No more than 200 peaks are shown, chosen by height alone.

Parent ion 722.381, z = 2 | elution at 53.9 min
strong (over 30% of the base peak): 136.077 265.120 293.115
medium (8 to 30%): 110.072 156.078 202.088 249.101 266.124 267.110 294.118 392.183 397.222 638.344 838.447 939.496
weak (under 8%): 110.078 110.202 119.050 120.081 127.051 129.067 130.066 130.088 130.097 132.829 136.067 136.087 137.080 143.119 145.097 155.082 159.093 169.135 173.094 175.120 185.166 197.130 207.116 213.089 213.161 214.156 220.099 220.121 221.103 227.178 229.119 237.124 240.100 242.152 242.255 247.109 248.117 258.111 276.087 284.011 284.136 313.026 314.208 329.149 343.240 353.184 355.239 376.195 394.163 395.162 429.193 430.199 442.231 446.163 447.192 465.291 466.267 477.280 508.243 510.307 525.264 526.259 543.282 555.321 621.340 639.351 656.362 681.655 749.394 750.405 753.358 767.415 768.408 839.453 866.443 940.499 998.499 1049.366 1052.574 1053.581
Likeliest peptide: YEVLTAEQILQH
Probability: 99%
Mods: none
Molecular formula: C65H102N16O21
Matched intensity: 71%
Cleavages seen: 9 of 11
Protein match: E3 ubiquitin-protein ligase ARIH1 (ARIH1, Q9Y4X5)
Position in protein: 101-112
Species: Homo sapiens
Measured neutral mass: 1442.747 Da
Explained peaks: 156.078 = y_1 | 284.136 = y_2 | 397.222 = y_3 | 510.307 = y_4 | 767.415 = y_6 | 838.447 = y_7 | 939.496 = y_8 | 1052.574 = y_9 | 293.115 = b_2 | 392.183 = b_3 | 266.124 = y_2-H2O | 267.110 = y_2-NH3 | 621.340 = y_5-NH3 | 749.394 = y_6-H2O | 265.120 = a_2 | 145.097 = TA-CO internal | 155.082 = TA-H2O internal | 173.094 = TA internal | 185.166 = VL-CO internal | 213.161 = VL internal | 214.156 = QI-CO internal | 227.178 = IL internal | 229.119 = EV internal | 240.100 = EQ-H2O internal | 242.152 = QI internal | 258.111 = EQ internal | 314.208 = VLT internal | 329.149 = AEQ internal | 430.199 = TAEQ internal | 442.231 = AEQI internal | 110.072 = imm(H) | 136.077 = imm(Y) | 137.080 = imm(Y) isotope | 294.118 = b_2 isotope | 839.453 = y_7 isotope | 940.499 = y_8 isotope | 1053.581 = y_9 isotope

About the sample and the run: Sample: Homo sapiens. Fragment ions were generated by HCD.